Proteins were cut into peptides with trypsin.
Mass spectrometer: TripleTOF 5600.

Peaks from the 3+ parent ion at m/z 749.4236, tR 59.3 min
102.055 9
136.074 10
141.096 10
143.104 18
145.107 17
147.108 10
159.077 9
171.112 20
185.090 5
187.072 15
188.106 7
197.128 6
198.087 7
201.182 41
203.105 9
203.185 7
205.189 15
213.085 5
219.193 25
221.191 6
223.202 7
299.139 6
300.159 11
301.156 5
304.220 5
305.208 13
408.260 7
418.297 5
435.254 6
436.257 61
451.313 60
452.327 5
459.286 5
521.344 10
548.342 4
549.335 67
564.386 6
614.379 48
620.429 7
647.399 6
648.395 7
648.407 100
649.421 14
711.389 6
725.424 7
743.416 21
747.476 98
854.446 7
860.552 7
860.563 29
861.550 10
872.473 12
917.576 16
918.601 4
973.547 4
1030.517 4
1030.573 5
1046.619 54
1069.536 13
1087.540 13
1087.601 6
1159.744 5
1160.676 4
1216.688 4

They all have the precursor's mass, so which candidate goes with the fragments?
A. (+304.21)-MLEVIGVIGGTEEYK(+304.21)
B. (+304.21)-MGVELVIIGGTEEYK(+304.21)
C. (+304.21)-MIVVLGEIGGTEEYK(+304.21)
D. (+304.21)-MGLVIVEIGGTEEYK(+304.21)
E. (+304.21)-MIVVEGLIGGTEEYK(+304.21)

Answer: C

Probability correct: 0.99
Marked peaks:
ion	m/z
b3	648.407
b4	747.476
b2	549.335
b1	436.257
y1	451.313
b7	1046.619
y2	614.379
b5	860.563
y3	743.416
int. LG	171.112
b6	917.576
int. GE	187.072
y7-H2O	1069.536
y7	1087.540
y4	872.473
imm Y	136.074
a2	521.344
imm E	102.055
int. GT	159.077
a1	408.260
y4-H2O	854.446
y3-H2O	725.424
y6	1030.517